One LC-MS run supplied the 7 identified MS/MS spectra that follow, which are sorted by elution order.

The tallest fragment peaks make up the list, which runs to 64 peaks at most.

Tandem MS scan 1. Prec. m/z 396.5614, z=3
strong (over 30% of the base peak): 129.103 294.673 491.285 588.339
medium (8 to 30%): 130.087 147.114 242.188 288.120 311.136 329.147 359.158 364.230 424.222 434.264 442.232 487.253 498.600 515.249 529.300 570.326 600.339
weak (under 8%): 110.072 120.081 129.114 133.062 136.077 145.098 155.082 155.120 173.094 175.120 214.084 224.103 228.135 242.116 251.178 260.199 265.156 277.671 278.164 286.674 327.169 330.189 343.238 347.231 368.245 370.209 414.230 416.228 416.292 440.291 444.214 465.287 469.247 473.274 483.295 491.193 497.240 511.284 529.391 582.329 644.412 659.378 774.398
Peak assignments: y1 +K (147.114), y2 +I (260.199), y3 +S (347.231), y4 +S (434.264), y5 +G (491.285), y6 +P (588.339), y6(2+) (294.673), y7 +A (659.378), y7(2+) (330.189), y8 +D (774.398), b2 +LK (242.188), b3 +T (343.238), b5 +AD (529.300), b5(2+) (265.156), b6 +A (600.339), y1-H2O (129.103), y1-NH3 (130.087), y5-H2O (473.274), y6-H2O (570.326), b6-H2O (582.329), internal-TA-CO (145.098), internal-PG (155.082), internal-TA (173.094), internal-PGS-H2O (224.103), internal-PGS (242.116), internal-TAD (288.120), internal-PGSS (329.147), internal-TADA (359.158), internal-PGSSI (442.232)
Plausible peptides:
* LKTADAPGSSIK (confidence 99%)
Cleavages seen: 10 of 11
Protein match: Phosphoenolpyruvate synthase (C3Y92_12885, A0A4P6HLI7)

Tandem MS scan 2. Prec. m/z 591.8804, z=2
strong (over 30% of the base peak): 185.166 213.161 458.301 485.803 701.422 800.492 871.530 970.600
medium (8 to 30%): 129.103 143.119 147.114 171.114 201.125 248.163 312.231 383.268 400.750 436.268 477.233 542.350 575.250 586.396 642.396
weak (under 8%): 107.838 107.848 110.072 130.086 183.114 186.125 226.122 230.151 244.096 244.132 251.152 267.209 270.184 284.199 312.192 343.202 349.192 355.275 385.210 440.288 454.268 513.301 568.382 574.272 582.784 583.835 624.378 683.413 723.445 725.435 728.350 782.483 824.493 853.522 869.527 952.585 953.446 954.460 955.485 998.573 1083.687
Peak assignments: y1 +K (147.114), y2 +T (248.163), y4 +PI (458.301), y5 +K (586.396), y6 +D (701.422), y7 +V (800.492), y7(2+) (400.750), y8 +A (871.530), y8(2+) (436.268), y9 +V (970.600), y9(2+) (485.803), y10 +I (1083.687), y10(2+) (542.350), b2 +VI (213.161), b3 +V (312.231), b4 +A (383.268), y1-H2O (129.103), y1-NH3 (130.086), y2-H2O (230.151), y4-H2O (440.288), y5-H2O (568.382), y6-H2O (683.413), y7-H2O (782.483), y8-H2O (853.522), y9-H2O (952.585), a2 (185.166), a4 (355.275), internal-VA-CO (143.119), internal-VA (171.114), internal-DK (244.132), internal-VAV (270.184), internal-IVA (284.199), internal-PIT (312.192), internal-VDK (343.202), internal-VAVD (385.210), internal-DKPI (454.268)
Plausible peptides:
* VIVAVDKPITK (confidence 99%)
Cleavages seen: 9 of 10
Protein match: DNA-directed RNA polymerase subunit beta (rpoB, A0A4P6HLU9)

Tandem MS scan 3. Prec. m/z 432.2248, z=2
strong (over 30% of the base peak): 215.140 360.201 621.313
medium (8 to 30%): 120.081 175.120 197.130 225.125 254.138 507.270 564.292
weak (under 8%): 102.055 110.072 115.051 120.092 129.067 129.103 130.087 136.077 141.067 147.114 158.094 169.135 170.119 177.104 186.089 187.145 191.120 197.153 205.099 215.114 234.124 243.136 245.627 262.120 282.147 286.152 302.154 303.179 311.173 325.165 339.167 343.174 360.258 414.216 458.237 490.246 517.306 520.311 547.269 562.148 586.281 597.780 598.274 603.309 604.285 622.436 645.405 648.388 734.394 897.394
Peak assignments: y1 +R (175.120), y2 +Q (303.179), y3 +G (360.201), y4 +F (507.270), y4(2+) (254.138), y5 +G (564.292), y6 +G (621.313), y7 +L (734.394), b2 +EL (243.136), y1-NH3 (158.094), y2-NH3 (286.152), y3-NH3 (343.174), y4-NH3 (490.246), y4-NH3(2+) (245.627), y5-NH3 (547.269), y6-NH3 (604.285), b2-H2O (225.125), b3-H2O (282.147), b4-H2O (339.167), a1 (102.055), a2 (215.140), internal-GG (115.051), internal-GF-CO (177.104), internal-GQ (186.089), internal-GF (205.099), internal-GGF (262.120), Imm-F (120.081)
Plausible peptides:
* ELGGFGQR (confidence 99%)
Cleavages seen: 7 of 7
Protein match: DUF3795 domain-containing protein (C3Y92_12150, A0A4P6HPC1)

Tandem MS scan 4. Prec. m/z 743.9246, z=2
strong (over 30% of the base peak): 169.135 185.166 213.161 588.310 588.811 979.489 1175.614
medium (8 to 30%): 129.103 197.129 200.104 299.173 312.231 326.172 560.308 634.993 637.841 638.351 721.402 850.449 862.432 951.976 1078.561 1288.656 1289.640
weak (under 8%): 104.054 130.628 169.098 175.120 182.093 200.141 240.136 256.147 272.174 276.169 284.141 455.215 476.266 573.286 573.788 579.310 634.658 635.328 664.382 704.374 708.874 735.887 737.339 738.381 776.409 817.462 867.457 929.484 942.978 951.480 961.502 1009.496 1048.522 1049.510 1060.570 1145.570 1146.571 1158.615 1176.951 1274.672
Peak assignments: y1 +R (175.120), y6 (664.382), y7 +G (721.402), y8 +E (850.449), y9 +E (979.489), y10 +V (1078.561), y11 +P (1175.614), y11(2+) (588.310), y12 +V (1274.672), y12(2+) (637.841), b2 +VL (213.161), b3 +V (312.231), y7-NH3 (704.374), y11-H2O(2+) (579.310), a2 (185.166), internal-VP-CO (169.135), internal-VP (197.129), internal-PVE (326.172), internal-PVEE (455.215), y11(2+)+i (588.811)
Plausible peptides:
* VLVPVEEGGSVVFR (confidence 99%)
Cleavages seen: 8 of 13
Protein match: Hydrogenase (C3Y92_00580, A0A4P6HFE0)
Likely co-fragmented peptide: QAVPAAEAANELKTPMMAPWSTNPNTTK, charge 4, m/z 743.12; its peaks: b2 (200.104), b3 (299.173), y5 (560.308), b8 (738.381), y8 (862.432), y10 (1145.570)

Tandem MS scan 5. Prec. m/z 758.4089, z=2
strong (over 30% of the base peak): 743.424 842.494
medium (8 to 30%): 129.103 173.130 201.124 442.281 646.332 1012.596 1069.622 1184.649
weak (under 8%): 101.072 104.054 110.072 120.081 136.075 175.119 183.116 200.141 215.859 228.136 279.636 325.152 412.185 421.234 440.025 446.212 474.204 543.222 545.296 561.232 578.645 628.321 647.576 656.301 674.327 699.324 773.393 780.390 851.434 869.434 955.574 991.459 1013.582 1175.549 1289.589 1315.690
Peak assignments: y1 +R (175.119), y4 +PLG (442.281), y7 +PGF (743.424), y8 +V (842.494), y9 +I (955.574), y10 +G (1012.596), y11 +G (1069.622), y12 +D (1184.649), y13 +M (1315.690), b2 +SL (201.124), b6 (561.232), b7 +I (674.327), b8 +V (773.393), b2-H2O (183.116), b6-H2O (543.222), b7-H2O (656.301), a2 (173.130), internal-GGI (228.136), Imm-M (104.054), Imm-F (120.081)
Plausible peptides:
* SLMDGGIVPGFPLGR (confidence 99%)
Cleavages seen: 9 of 14
Protein match: Probable glycine dehydrogenase (decarboxylating) subunit 1 (gcvPA, A0A4P6HZL0)

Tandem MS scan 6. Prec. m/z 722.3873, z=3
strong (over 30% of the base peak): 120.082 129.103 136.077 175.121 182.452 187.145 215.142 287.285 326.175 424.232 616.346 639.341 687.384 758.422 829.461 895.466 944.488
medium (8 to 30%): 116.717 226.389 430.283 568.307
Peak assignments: y1 +R (175.121), y4 +IAA (430.283), y6 +AD (616.346), y7 +A (687.384), y8 +A (758.422), y9 +A (829.461), y10 +D (944.488), b2 +TL (215.142), a2 (187.145), internal-PLD (326.175), internal-PLDVVD (639.341)
Plausible peptides:
* TLPLDVVDPASIDAAAADIAAR (confidence 90%)
Cleavages seen: 8 of 21
Protein match: Short-chain dehydrogenase (C3Y92_20360, A0A4P6HQN3)

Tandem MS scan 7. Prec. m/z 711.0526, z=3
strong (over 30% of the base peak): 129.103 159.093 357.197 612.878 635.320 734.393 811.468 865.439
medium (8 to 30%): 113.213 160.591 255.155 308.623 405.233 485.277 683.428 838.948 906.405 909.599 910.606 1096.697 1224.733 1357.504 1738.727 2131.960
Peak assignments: y3 +MVR (405.233), y5 +TE (635.320), y6 +V (734.393), y7 +M (865.439), b3 +LGW (357.197), Imm-W (159.093)
Plausible peptides:
* LGWVPKITLEEMVTEMVR (confidence 90%)
Cleavages seen: 5 of 17
Protein match: GDP-mannose 4,6-dehydratase (gmd, A0A4P6HLG2)

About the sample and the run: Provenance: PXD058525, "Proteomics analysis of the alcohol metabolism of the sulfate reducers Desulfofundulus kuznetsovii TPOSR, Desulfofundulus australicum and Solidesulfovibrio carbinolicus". Label-free proteomics of sulfate-reducing bacteria grown on different alcohols as electron donors, with lactate as a non-alcohol control, to identify the alcohol dehydrogenases and aldehyde oxidoreductases used. Desulfofundulus kuznetsovii TPOSR was grown on methanol, ethanol, propanediols, butanol, pentanol and heptanol, with and without cobalt and vitamin B12. Desulfofundulus australicum and Solidesulfovibrio carbinolicus were grown on methanol, ethanol and lactate, in biological triplicates. Conditions of this sample: material: cells; genotype: wild type; treatment: electron donor: ethanol; dose: 20 mM; medium: sulfate basal medium with cobalt and vitamin B12; time: mid-exponential phase. Digested with trypsin. For these measurements the instrument was Orbitrap Exploris 480 and fragmentation was done by HCD.